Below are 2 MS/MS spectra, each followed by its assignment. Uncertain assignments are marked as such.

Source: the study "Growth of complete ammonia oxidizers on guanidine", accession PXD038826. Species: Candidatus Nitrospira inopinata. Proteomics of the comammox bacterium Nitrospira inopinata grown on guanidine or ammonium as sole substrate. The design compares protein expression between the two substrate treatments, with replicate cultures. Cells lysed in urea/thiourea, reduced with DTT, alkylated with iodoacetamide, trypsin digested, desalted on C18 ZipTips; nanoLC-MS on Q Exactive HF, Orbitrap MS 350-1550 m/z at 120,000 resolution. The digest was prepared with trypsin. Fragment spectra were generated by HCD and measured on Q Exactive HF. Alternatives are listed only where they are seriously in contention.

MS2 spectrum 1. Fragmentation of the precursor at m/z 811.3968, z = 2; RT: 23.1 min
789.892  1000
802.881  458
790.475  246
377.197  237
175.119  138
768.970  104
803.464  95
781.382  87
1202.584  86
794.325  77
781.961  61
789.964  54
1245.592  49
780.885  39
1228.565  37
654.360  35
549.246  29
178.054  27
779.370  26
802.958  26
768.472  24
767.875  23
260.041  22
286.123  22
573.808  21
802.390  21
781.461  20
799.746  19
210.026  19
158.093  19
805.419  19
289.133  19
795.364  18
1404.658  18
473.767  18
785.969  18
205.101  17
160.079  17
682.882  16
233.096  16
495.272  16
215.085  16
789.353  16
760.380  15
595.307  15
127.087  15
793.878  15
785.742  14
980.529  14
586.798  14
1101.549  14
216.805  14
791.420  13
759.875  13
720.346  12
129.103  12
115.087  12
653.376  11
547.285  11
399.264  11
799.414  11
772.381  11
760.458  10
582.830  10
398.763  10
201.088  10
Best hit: MTAEAERIK[Carbamyl]GDAMR (0.90)
Modifications: carbamylation on K9; Precursor mass error: +4.8 ppm; Protein: ATP synthase subunit b (atpF, A0A0S4KST1); Location: 100-113
Matched peaks: precursor-NH3^2+ 802.881, y3 377.197, y1 175.119, b11 1245.592, b11-NH3 1228.565, y5 549.246, b3-H2O 286.123, precursor-H2O^2+ 802.390, y1-NH3 158.093, y2-NH3 289.133, a2 205.101, b2 233.096, y8^2+ 495.272, b2-H2O 215.085, b7 789.353, y10^2+ 595.307, y10-NH3^2+ 586.798, y9-NH3 1101.549, y6 720.346

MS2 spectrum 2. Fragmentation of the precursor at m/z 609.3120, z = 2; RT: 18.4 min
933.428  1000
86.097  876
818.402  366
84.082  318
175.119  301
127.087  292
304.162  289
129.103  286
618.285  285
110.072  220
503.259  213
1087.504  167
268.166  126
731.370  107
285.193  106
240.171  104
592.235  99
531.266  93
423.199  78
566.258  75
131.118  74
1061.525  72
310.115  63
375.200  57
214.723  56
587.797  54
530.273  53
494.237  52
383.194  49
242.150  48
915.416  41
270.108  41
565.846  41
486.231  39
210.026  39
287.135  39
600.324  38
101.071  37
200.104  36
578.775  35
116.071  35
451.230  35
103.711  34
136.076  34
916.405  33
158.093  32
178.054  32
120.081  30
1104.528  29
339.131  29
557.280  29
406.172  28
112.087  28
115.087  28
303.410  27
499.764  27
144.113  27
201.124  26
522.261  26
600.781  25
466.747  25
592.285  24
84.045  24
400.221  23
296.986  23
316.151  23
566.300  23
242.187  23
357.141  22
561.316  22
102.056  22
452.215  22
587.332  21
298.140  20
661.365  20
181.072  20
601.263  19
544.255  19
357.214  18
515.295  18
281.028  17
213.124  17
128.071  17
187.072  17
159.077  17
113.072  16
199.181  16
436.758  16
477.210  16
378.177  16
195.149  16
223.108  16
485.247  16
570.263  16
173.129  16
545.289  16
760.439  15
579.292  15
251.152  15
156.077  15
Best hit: [Carbamyl]-IKDSLDQAER (0.55) or IK[Carbamyl]DSLDQAER (0.30) or anything else (0.15)
The fragments leave the site open.
Protein: ATP synthase subunit b (atpF, A0A0S4KST1); Location: 46-55
Matched peaks (first sequence): y8 933.428, L/I immonium 86.097, y7 818.402, K-NH3 immonium 84.082, y1 175.119, y2 304.162, a1 129.103, y5 618.285, y4 503.259, b2-NH3 268.166, y6 731.370, b2 285.193, y9^2+ 531.266, y9 1061.525, y3 375.200, b3-NH3 383.194, y8-H2O 915.416, y4-NH3 486.231, y2-NH3 287.135, Q immonium 101.071, QA internal 200.104, y8-NH3 916.405, y1-NH3 158.093, R-NH3 immonium 112.087, SL internal 201.124, E-H2O immonium 84.045, b3 400.221, DSL internal 316.151, E immonium 102.056, DSL-H2O internal 298.140, y5-NH3 601.263, y4-H2O 485.247, SL-CO internal 173.129